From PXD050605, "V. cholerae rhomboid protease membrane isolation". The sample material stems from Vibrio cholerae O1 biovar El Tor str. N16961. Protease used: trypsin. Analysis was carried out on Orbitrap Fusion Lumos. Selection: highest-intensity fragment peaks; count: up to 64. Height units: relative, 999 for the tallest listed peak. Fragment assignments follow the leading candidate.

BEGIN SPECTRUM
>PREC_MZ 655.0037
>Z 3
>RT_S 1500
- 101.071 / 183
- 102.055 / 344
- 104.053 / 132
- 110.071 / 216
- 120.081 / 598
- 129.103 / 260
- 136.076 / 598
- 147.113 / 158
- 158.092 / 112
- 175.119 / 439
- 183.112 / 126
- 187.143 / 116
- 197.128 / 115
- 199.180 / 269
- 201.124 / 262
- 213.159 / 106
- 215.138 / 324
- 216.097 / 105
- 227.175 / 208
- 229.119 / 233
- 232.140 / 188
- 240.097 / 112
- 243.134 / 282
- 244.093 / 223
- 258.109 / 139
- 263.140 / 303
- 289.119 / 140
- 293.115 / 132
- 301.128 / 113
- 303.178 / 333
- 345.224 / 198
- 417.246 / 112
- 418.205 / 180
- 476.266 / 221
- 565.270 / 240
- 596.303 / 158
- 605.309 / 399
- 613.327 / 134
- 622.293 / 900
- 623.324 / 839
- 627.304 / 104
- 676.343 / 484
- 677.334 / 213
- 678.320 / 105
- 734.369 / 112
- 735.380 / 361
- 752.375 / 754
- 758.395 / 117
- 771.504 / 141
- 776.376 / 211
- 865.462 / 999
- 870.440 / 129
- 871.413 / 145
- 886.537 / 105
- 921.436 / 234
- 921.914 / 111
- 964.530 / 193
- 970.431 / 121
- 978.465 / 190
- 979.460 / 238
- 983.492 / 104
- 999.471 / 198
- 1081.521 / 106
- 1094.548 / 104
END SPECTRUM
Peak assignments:
- 865.462: y7
- 623.324: y5
- 752.375: y6
- 120.081: imm(F)
- 175.119: y1
- 102.055: imm(E)
- 215.138: b2
- 476.266: y4
- 345.224: y3
- 999.471: b9
- 964.530: y8
- 232.140: y2
- 101.071: imm(Q)
- 596.303: b6-NH3
- 613.327: b6
- 104.053: imm(M)
- 870.440: b8
- 187.143: a2
- 197.128: b2-H2O
- 158.092: y1-NH3
- 734.369: y6-H2O
- 1081.521: b10-NH3
What it could be:
  LTNANVEQEVIEFMLGR: very strong, 99%
Modifications: none; Molecular formula: C85H139N23O28S; Monoisotopic mass: 1961.9881 Da; Explained intensity: 42%; Backbone bonds with an ion: 11 of 16; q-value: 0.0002; Species: Vibrio cholerae; Measured neutral mass: 1961.989 Da